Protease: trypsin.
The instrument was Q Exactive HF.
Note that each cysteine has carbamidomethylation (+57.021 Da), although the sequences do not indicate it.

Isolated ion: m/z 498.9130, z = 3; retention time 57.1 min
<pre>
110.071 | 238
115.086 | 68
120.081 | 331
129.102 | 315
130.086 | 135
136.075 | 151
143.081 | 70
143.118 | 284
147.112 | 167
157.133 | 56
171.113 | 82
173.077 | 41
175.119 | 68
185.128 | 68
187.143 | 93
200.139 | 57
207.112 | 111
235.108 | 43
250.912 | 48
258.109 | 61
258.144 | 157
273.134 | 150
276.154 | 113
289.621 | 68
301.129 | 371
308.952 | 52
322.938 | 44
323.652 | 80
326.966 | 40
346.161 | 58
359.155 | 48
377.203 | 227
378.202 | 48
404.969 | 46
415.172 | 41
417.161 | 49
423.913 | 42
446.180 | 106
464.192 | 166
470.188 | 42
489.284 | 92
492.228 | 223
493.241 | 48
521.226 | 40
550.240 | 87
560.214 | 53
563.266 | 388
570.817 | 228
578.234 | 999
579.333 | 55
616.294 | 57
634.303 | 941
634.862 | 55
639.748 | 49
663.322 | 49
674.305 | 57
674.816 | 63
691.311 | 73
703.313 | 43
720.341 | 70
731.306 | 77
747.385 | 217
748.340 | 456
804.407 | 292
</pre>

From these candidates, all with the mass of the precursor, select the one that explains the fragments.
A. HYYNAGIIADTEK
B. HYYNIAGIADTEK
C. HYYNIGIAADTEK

C, i.e. HYYNIGIAADTEK.

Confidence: very high
Fragment assignments: 110.071 imm H, 115.086 AA-CO internal, 129.102 y1-H2O, 130.086 y1-NH3, 136.075 imm Y, 143.081 AA internal, 143.118 IG-CO internal, 147.112 y1, 157.133 IA-CO internal, 171.113 IG internal, 185.128 IA internal, 258.109 AAD internal, 258.144 y2-H2O, 273.134 a2, 276.154 y2, 289.621 b4 2+, 301.129 b2, 346.161 b5 2+, 359.155 AADT internal, 377.203 y3, 417.161 ADTE internal, 446.180 b3-H2O, 464.192 b3, 492.228 y4, 493.241 p-NH3 3+, 550.240 a4, 563.266 y5, 578.234 b4, 616.294 y6-H2O, 634.303 y6, 674.816 b12 2+, 720.341 a6, 731.306 b6-NH3, 747.385 y7, 748.340 b6, 804.407 y8